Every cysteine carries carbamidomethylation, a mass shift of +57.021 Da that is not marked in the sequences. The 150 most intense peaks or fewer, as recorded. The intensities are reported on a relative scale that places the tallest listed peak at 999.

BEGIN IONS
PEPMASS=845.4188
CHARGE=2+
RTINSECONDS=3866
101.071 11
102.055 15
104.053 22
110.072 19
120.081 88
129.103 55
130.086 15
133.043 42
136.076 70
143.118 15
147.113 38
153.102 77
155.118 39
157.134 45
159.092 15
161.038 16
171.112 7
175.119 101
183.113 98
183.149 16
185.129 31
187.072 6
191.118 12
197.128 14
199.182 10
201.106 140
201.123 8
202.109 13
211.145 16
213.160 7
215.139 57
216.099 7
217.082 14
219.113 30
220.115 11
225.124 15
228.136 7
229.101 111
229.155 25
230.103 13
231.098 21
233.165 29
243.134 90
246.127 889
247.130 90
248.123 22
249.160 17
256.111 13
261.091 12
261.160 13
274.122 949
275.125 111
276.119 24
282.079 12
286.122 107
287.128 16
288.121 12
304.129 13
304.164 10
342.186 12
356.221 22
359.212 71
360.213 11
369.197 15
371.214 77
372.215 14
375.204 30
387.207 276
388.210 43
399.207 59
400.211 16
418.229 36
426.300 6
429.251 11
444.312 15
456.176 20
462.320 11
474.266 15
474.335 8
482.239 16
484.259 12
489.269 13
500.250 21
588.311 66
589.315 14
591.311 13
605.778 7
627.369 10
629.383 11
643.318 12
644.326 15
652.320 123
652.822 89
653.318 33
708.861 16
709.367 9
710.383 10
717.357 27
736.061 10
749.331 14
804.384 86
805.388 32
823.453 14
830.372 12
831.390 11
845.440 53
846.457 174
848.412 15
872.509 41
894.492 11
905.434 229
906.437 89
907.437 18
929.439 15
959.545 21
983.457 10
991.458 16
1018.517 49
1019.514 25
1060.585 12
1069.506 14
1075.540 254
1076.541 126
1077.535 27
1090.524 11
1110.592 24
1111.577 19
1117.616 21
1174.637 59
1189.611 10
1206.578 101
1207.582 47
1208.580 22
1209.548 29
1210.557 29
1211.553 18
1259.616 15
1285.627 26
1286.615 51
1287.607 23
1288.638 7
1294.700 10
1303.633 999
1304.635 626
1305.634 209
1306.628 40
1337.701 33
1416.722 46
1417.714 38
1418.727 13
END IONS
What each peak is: 1303.633: y12; 274.122: b2; 246.127: a2; 1304.635: y12 13C; 387.207: b3; 1075.540: y10; 905.434: y8; 1305.634: y12 13C2; 201.106: internal-PM-CO; 1076.541: y10 13C; 652.320: y12²⁺; 275.125: b2 13C; 229.101: internal-PM; 286.122: internal-PMG; 175.119: y1; 1206.578: y11; 247.130: a2 13C; 652.822: y12²⁺ 13C; 906.437: y8 13C; 804.384: y7; 359.212: a3; 588.311: y5; 399.207: internal-IPMG; 215.139: internal-IT; 1286.615: y12-NH3; 1018.517: y9; 1207.582: y11 13C; 1416.722: y13; 388.210: b3 13C; 133.043: a1; 1306.628: y12 13C3; 1417.714: y13 13C; 653.318: y12²⁺ 13C2; 805.388: y7 13C; 1077.535: y10 13C2; 717.357: y6; 1285.627: y12-H2O; 1019.514: y9 13C; 104.053: immonium M; 1208.580: y11 13C2; 907.437: y8 13C2; 183.149: internal-IP-CO; 708.861: y13²⁺; 400.211: internal-IPMG 13C; 287.128: internal-PMG 13C; 211.145: internal-IP; 102.055: immonium E; 369.197: b3-H2O; 474.266: y4; 143.118: internal-GI-CO; 589.315: y5 13C; 197.128: internal-IT-H2O; 217.082: internal-SE; 256.111: b2-H2O; 202.109: internal-PM-CO 13C; 230.103: internal-PM 13C; 1418.727: y13 13C2; 342.186: internal-IPM; 643.318: y12-H2O²⁺; 484.259: b4; 360.213: a3 13C; 304.164: y2; 709.367: y13²⁺ 13C; 171.112: internal-GI
Assignment: CLIPMGITSENVAER, 99%
Mods: only the fixed ones | Formula: C70H120N20O24S2 | Precursor mass error: +0.3 ppm | Organism: Homo sapiens | Neutral mass: 1688.823 Da

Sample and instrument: The origin of the sample is Homo sapiens. Sample details: material: liver tissue; method: LC-MS/MS, Q Exactive HF. Method used for fragmentation: HCD.